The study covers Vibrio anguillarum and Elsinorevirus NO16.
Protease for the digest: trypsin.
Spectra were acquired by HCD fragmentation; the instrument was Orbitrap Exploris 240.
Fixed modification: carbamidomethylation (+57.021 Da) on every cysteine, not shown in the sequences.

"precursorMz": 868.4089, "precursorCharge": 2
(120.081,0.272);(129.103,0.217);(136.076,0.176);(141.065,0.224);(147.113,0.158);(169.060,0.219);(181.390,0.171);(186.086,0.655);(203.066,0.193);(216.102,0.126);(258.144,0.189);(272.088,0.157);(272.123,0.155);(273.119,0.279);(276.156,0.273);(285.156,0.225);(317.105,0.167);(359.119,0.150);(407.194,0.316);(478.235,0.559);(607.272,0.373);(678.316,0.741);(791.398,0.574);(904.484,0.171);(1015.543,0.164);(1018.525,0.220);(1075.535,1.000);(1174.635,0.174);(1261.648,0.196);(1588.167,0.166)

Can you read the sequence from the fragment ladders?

The precursor ion at m/z 868.4089 carries charge 2+, so its neutral mass is 1734.803 Da.

Reading the y ions from the C-terminus, with water plus a proton (19.018) as the start:
y1 147.113: +128.095 = K
y2 276.156: +129.043 = E
y3 407.194: +131.038 = M
y4 478.235: +71.041 = A
y5 607.272: +129.037 = E
y6 678.316: +71.044 = A
y7 791.398: +113.082 = L/I
y8 904.484: +113.086 = L/I
y9 1018.525: +114.041 = N
y10 1075.535: +57.010 = G
y12 1261.648: +186.113 = a gap, perhaps S + V
Gap from the last y ion to MH+: 474.16 = a stretch that the mass alone does not identify

The b ions, taken from the N-terminus, build up from a proton (1.007):
b2 186.086: +185.079 = a gap, perhaps A + N, or G + Q
b3 273.119: +87.033 = S

Between the cleavages of b 273.119 and y 1261.648, by the precursor mass: 202.05 = a gap, perhaps D + S

Partial sequence: [gap 185.079]S[gap 202.05][gap 186.113]GNLLAEAMEK. Mass does not tell L from I, so L stands for either.

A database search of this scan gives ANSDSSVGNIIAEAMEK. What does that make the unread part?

AN accounts for the 185.079 gap (calc. 185.080).
DS accounts for the 202.05 gap (calc. 202.059).
SV accounts for the 186.113 gap (calc. 186.100).
Its calculated mass is 1734.809 Da, and the precursor gives 1734.803.

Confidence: 99%
Fragment annotation:
147.113 → y1+
276.156 → y2+
407.194 → y3+
478.235 → y4+
607.272 → y5+
678.316 → y6+
791.398 → y7+
904.484 → y8+
1018.525 → y9+
1075.535 → y10+
1261.648 → y12+
186.086 → b2+
273.119 → b3+
129.103 → y1-H2O+
258.144 → y2-H2O+
169.060 → b2-NH3+
203.066 → int SD
272.123 → int AEA
285.156 → int GNI